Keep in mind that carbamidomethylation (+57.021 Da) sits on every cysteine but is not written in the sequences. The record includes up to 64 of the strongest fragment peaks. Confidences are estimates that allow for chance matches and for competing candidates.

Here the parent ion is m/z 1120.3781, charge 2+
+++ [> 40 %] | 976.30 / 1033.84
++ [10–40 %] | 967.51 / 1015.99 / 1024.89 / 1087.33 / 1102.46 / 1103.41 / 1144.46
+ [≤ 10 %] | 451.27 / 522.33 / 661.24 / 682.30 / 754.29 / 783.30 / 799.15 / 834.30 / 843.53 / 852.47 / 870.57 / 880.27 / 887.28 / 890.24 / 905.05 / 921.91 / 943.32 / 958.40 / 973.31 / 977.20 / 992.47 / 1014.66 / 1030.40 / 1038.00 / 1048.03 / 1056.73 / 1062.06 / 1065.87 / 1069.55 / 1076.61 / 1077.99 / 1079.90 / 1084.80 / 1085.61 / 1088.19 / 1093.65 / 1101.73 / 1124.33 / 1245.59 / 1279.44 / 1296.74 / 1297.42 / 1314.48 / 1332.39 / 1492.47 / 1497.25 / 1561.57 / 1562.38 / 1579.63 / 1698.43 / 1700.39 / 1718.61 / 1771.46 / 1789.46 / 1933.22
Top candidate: [+42.0106]-MDPDCSCSTGGSCTCAGSCK
ID confidence: almost certain
Other candidates: none in contention
Calculated mass: 2238.7414 Da; Precursor error: +0.1 ppm; Share of listed intensity explained: 63%; Backbone bonds with an ion: 15 of 19; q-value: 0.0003
What each peak is: 451.27 (y4+), 522.33 (y5+), 661.24 (b5+), 682.30 (y6+), 783.30 (y7+), 870.57 (y16++), 880.27 (a7+), 890.24 (b7-H2O+), 943.32 (y8+), 976.30 (y18++), 1024.89 (y19-H2O++), 1030.40 (y9+), 1033.84 (y19++), 1069.55 (y10-H2O+), 1087.33 (y10+), 1088.19 (y10+ isotope), 1144.46 (y11+), 1245.59 (y12+), 1279.44 (b12-H2O+), 1297.42 (b12+), 1314.48 (y13-H2O+), 1332.39 (y13+), 1492.47 (y14+), 1561.57 (y15-H2O+), 1562.38 (y15-H2O+ isotope), 1579.63 (y15+), 1718.61 (b15+), 1789.46 (b16+)

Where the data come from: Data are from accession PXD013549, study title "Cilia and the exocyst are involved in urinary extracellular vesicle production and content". Sample origin: Canis lupus familiaris. Experimental condition: strain: MDCK; material: extracellular vesicles from conditioned medium; medium: MEM with 5% exosome-depleted FBS; extract: ultracentrifugation pellet, tryptic digest. For digestion, trypsin was used. Run on LTQ Orbitrap Elite. The fragment scans are low resolution (about ±0.5 m/z).